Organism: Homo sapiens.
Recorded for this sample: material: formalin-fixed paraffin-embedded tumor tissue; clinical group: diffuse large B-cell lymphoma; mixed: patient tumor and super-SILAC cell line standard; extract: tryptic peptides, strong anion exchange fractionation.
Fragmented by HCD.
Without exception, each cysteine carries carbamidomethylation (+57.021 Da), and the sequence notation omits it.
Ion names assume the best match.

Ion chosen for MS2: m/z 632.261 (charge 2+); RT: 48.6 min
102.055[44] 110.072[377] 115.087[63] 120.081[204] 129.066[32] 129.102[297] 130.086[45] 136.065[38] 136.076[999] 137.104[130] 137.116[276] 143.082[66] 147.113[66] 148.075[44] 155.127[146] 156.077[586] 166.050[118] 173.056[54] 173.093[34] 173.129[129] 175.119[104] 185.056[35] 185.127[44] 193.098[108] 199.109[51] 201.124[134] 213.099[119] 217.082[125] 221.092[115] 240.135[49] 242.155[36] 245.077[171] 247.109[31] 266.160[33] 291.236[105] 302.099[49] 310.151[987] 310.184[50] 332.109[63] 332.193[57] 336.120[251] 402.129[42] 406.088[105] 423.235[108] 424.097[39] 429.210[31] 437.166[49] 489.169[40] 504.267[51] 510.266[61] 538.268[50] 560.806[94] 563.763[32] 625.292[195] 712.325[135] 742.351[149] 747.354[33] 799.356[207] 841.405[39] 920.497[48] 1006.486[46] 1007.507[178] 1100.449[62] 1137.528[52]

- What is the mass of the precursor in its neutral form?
  Multiplying (m/z − 1.00728) by 2 gives a neutral mass of 1262.507 Da.

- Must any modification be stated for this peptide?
  Yes, the following: deamidation on N7.

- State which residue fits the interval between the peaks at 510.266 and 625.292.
  The residue matching the gap of 115.026 is asparagine (N) with deamidation, residue mass 115.027.

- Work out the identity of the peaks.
  156.08 y1 | 213.10 y2 | 310.15 y3 | 423.24 y4 | 510.27 y5 | 625.29 y6 | 712.33 y7 | 799.36 y8 | 1100.45 y11 | 221.09 b2 | 336.12 b3 | 193.10 a2 | 173.06 int(GD) | 173.13 int(SL-CO) | 201.12 int(SL) | 217.08 int(ES) | 245.08 int(DE) | 302.10 int(GDE) | 332.11 int(DES) | 102.06 imm. E | 110.07 imm. H | 136.08 imm. Y

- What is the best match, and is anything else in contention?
  - YGDESSN[+0.9840]SLPGH [0.99]

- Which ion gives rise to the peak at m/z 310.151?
  The peak at m/z 310.151 is the ion y3, which here means the last 3 residues (PGH), charge 1+.